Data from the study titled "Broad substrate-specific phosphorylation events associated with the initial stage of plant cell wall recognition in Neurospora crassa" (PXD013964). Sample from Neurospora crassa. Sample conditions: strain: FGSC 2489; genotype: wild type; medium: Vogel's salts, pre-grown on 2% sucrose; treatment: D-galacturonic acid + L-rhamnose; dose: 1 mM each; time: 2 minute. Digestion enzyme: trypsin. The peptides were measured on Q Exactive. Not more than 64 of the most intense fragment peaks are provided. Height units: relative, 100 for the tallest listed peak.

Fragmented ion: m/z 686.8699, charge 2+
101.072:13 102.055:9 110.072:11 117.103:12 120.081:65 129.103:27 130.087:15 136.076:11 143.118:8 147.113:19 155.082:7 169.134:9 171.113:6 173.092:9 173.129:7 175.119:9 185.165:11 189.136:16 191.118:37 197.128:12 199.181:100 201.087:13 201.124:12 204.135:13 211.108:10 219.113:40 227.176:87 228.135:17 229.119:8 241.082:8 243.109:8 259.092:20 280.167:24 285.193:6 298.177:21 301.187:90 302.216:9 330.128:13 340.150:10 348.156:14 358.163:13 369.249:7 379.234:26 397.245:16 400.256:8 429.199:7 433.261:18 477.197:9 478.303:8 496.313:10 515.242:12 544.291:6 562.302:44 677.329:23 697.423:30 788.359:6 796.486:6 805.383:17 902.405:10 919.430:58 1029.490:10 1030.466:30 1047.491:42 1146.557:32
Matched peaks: 189.136 [y1 +R[+14.0157]], 302.216 [y2 +I], 433.261 [y3 +M], 562.302 [y4 +E], 677.329 [y5 +D], 805.383 [y6 +Q], 919.430 [y7 +N], 1047.491 [y8 +Q], 1146.557 [y9 +V], 227.176 [b2 +LL], 285.193 [y2-NH3], 544.291 [y4-H2O], 788.359 [y6-NH3], 902.405 [y7-NH3], 1029.490 [y8-H2O], 1030.466 [y8-NH3], 515.242 [y8-H2O++], 199.181 [a2], 228.135 [VQ internal], 243.109 [QN internal], 101.072 [imm. Q], 102.055 [imm. E]
Sequence: LLVQNQDEMIR[+14.0157]
Confidence: probable
Modified residues: methylation on R11; Molecular formula: C58H101N17O19S; Mass error: +5.2 ppm; Explained intensity: 45%; Cleavages seen: 9 of 10; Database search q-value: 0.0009; Source protein: ADP,ATP carrier protein (aac, P02723); Protein positions: 39-49; Organism: Neurospora crassa; Measured neutral mass: 1371.725 Da